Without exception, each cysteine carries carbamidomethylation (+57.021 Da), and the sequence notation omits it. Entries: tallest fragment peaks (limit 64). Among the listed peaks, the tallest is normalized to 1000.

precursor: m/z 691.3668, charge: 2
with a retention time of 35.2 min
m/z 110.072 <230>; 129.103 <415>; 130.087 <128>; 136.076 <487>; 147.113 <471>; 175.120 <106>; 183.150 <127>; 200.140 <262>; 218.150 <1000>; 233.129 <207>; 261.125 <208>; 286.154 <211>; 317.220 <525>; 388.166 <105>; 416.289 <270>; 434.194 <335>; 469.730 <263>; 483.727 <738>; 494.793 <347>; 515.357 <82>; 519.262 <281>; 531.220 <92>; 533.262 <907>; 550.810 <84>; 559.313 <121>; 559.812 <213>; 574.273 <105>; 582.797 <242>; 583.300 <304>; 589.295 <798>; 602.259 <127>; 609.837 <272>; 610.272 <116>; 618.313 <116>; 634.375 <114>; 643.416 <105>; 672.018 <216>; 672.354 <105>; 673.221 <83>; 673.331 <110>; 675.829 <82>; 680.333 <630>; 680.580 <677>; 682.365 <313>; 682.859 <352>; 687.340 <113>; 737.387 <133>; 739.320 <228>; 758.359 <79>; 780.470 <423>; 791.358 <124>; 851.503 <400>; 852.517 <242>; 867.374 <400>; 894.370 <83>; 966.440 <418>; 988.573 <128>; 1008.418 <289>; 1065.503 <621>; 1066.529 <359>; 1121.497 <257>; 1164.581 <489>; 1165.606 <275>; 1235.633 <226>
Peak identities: {"y1 +K": 147.113, "y2 +A": 218.150, "y3 +V": 317.220, "y4 +V": 416.289, "y5 +V": 515.357, "y6 +Q": 643.416, "y7 +H": 780.470, "y8 +A": 851.503, "y9 +H": 988.573, "y9++": 494.793, "y10++ +E": 559.313, "y11++ +T": 609.837, "b4": 531.220, "b5 +A": 602.259, "b6 +H": 739.320, "b7 +Q": 867.374, "b7++": 434.194, "b8 +V": 966.440, "b8++": 483.727, "b9 +V": 1065.503, "b9++": 533.262, "b10 +V": 1164.581, "b10++": 582.797, "b11 +A": 1235.633, "b11++": 618.313, "y1-H2O": 129.103, "y1-NH3": 130.087, "y2-H2O": 200.140, "b10-NH3++": 574.273, "parent-H2O++": 682.365, "parent-NH3++": 682.859, "imm(H)": 110.072, "imm(Y)": 136.076, "b10++ isotope": 583.300}
Best match: YTEHAHQVVVAK
Chance of being right: 99%
PTMs: none; Elemental formula: C62H96N18O18; Calculated monoisotopic mass: 1380.7150 Da; Intensity explained: 64%; Source protein: WD repeat-containing protein 1 (WDR1, O75083); Residues: 54-65; Organism: Homo sapiens; Observed mass: 1380.719 Da; Order not fixed by the main ion series: none

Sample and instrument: Source species: Homo sapiens. Fragmented using HCD.